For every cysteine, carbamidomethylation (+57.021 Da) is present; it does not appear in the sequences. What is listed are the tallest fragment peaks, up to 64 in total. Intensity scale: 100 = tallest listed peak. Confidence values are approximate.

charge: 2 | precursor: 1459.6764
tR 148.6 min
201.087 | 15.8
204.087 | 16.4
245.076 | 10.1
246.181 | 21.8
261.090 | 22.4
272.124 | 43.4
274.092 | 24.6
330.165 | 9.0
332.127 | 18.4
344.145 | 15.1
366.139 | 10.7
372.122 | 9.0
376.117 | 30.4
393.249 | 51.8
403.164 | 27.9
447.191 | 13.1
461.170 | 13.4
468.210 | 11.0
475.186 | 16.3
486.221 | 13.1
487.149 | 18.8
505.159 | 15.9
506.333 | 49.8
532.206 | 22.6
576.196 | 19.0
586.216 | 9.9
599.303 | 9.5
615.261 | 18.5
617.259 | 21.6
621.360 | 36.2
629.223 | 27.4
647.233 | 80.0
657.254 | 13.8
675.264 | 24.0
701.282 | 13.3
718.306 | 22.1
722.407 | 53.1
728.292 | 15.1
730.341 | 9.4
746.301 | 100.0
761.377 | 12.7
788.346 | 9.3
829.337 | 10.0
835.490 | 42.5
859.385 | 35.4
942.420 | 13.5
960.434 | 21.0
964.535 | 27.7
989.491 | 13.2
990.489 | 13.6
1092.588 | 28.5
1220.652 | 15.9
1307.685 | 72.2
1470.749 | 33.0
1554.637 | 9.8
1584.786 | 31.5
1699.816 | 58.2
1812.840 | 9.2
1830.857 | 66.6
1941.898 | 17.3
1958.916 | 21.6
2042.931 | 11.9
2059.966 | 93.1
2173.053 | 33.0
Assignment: AAEMEDVITQMDNYSQQELTDLFVK, 99%
Modifications: none
Elemental formula: C125H196N30O46S2
Theoretical neutral mass: 2917.3361 Da
Intensity explained: 81%
Bonds covered: 21 of 24
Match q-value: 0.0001
Source protein: Glycine--tRNA ligase (GARS1, A0A671WH87)
Protein positions: 254-278
Peak annotations: {"246.181": "y2", "393.249": "y3", "506.333": "y4", "621.360": "y5", "722.407": "y6", "835.490": "y7", "964.535": "y8", "1092.588": "y9", "1220.652": "y10", "1307.685": "y11", "1470.749": "y12", "1584.786": "y13", "1699.816": "y14", "1830.857": "y15", "1958.916": "y16", "2059.966": "y17", "2173.053": "y18", "272.124": "b3", "403.164": "b4", "532.206": "b5", "647.233": "b6", "746.301": "b7", "859.385": "b8", "960.434": "b9", "1812.840": "y15-H2O", "1941.898": "y16-NH3", "2042.931": "y17-NH3", "629.223": "b6-H2O", "728.292": "b7-H2O", "942.420": "b9-H2O", "718.306": "a7", "201.087": "int. AE", "245.076": "int. ED", "261.090": "int. EM", "330.165": "int. LTD", "332.127": "int. AEM", "344.145": "int. EDV", "376.117": "int. MED", "461.170": "int. AEME", "475.186": "int. MEDV", "505.159": "int. EMED"}

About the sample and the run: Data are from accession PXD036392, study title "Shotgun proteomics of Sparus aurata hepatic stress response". Biological source: Sparus aurata. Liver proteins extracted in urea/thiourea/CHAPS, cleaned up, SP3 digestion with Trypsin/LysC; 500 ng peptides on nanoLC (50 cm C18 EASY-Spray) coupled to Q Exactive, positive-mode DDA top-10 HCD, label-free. Sample details: material: liver; trial: net handling; time: 45 days. The protein sample was treated with trypsin for digestion. Spectra were acquired on Q Exactive.